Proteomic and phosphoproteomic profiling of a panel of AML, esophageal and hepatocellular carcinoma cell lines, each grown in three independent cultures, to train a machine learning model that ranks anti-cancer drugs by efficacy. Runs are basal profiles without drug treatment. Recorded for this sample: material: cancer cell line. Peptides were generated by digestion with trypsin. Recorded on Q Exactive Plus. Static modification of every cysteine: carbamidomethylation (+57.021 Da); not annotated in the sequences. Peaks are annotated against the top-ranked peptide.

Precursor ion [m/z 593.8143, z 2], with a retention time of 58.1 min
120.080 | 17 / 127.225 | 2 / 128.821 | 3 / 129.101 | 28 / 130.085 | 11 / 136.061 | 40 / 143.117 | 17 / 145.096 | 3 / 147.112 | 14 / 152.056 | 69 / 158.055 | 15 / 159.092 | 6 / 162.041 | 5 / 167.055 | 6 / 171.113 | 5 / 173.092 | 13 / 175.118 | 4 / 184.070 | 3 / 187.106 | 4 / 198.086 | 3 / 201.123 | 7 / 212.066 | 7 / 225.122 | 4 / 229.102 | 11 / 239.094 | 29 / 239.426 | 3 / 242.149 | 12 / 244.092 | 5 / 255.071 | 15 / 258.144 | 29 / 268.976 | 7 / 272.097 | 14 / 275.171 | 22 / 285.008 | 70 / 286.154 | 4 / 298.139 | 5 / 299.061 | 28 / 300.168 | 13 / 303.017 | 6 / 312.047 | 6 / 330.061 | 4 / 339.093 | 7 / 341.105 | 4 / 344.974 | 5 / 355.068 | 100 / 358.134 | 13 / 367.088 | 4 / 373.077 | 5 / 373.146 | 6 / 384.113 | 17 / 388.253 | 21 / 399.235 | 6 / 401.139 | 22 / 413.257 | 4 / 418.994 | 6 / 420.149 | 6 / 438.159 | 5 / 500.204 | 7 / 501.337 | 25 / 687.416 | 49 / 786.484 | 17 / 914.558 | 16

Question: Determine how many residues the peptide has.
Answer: 9 residues long.

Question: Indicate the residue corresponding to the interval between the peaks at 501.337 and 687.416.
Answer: Subtraction gives 186.079, which matches the residue mass of tryptophan (W) (186.079).

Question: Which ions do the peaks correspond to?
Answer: y1-H2O+ (129.101), y1-NH3+ (130.085), y1+ (147.112), b1+ (158.055), imm W (159.092), b2-NH3+ (255.071), y2-NH3+ (258.144), b2+ (272.097), y2+ (275.171), a3+ (373.146), b3-NH3+ (384.113), y3+ (388.253), internal VWL (399.235), b3+ (401.139), b4+ (500.204), y4+ (501.337), y5+ (687.416), y6+ (786.484)

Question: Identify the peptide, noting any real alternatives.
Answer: [+43.0058]-NNEVWLIQK
ID confidence: high
Other candidates: none

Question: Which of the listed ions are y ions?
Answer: y1, y2, y3, y4, y5 and y6.

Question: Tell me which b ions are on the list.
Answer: b1, b2, b3 and b4.

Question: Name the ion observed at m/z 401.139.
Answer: m/z 401.139 is due to b3+, that is, the first 3 residues (NNE), charge 1+.

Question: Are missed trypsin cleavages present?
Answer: The peptide contains none.